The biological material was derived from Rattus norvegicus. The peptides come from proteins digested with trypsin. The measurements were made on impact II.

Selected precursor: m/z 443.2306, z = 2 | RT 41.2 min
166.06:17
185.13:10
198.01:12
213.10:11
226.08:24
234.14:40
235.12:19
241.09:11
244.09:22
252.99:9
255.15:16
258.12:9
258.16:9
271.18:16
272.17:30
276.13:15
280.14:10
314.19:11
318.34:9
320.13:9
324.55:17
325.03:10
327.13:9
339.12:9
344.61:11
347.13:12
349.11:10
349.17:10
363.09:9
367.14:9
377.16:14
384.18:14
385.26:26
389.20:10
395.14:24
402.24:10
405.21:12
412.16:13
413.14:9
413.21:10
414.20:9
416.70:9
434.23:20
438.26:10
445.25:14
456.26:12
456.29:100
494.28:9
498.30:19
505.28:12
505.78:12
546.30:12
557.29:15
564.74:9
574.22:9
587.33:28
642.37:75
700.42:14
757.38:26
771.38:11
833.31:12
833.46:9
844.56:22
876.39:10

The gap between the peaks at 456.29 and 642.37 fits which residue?
Between the peaks lies a gap of 186.08, matching tryptophan (W), for which the residue mass is 186.08.

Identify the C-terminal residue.
Arginine, R.

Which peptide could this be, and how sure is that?
QDWAIPR
Match probability: 95%

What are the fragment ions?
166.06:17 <unassigned>
185.13:10 <unassigned>
198.01:12 <unassigned>
213.10:11 <unassigned>
226.08:24 <b2-H2O+>
234.14:40 <unassigned>
235.12:19 <unassigned>
241.09:11 <unassigned>
244.09:22 <b2+>
252.99:9 <unassigned>
255.15:16 <y2-NH3+>
258.12:9 <unassigned>
258.16:9 <unassigned>
271.18:16 <unassigned>
272.17:30 <y2+>
276.13:15 <unassigned>
280.14:10 <unassigned>
314.19:11 <unassigned>
318.34:9 <unassigned>
320.13:9 <unassigned>
324.55:17 <unassigned>
325.03:10 <unassigned>
327.13:9 <unassigned>
339.12:9 <unassigned>
344.61:11 <unassigned>
347.13:12 <unassigned>
349.11:10 <unassigned>
349.17:10 <unassigned>
363.09:9 <unassigned>
367.14:9 <unassigned>
377.16:14 <unassigned>
384.18:14 <unassigned>
385.26:26 <y3+>
389.20:10 <unassigned>
395.14:24 <unassigned>
402.24:10 <unassigned>
405.21:12 <unassigned>
412.16:13 <b3-H2O+>
413.14:9 <b3-NH3+>
413.21:10 <unassigned>
414.20:9 <unassigned>
416.70:9 <unassigned>
434.23:20 <prec-H2O++>
438.26:10 <unassigned>
445.25:14 <unassigned>
456.26:12 <unassigned>
456.29:100 <y4+>
494.28:9 <unassigned>
498.30:19 <unassigned>
505.28:12 <unassigned>
505.78:12 <unassigned>
546.30:12 <unassigned>
557.29:15 <unassigned>
564.74:9 <unassigned>
574.22:9 <unassigned>
587.33:28 <unassigned>
642.37:75 <y5+>
700.42:14 <unassigned>
757.38:26 <unassigned>
771.38:11 <unassigned>
833.31:12 <unassigned>
833.46:9 <unassigned>
844.56:22 <unassigned>
876.39:10 <unassigned>

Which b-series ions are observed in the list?
b2.

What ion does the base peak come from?
The ion y4+ accounts for m/z 456.29: the last 4 residues (AIPR), charge 1+.

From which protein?
L-gulonolactone oxidase (Gulo, P10867), residues 307 to 313.